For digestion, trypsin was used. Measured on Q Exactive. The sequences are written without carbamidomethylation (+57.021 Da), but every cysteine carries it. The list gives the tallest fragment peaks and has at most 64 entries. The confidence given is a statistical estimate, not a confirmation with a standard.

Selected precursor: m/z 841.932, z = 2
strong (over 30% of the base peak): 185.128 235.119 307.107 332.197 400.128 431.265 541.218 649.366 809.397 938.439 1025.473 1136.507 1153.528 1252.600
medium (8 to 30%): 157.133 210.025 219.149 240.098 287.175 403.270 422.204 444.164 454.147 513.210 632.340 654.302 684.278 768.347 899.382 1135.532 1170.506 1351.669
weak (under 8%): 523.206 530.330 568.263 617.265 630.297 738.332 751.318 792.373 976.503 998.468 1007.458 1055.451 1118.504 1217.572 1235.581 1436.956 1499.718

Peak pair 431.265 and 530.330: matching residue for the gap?
The match is valine (V): gap 99.065, residue mass 99.068.

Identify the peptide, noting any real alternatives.
ALFVVQSECPYITR 99%

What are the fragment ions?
{"a2": 157.133, "b2": 185.128, "b3": 332.197, "a4": 403.270, "b4": 431.265, "b5": 530.330, "y9-H2O(2+)": 568.263, "y5-NH3": 632.340, "y5": 649.366, "y6-NH3": 792.373, "y6": 809.397, "y7": 938.439, "y8-H2O": 1007.458, "y8": 1025.473, "y9-NH3": 1136.507, "y9": 1153.528, "y10-NH3": 1235.581, "y10": 1252.600, "y11": 1351.669}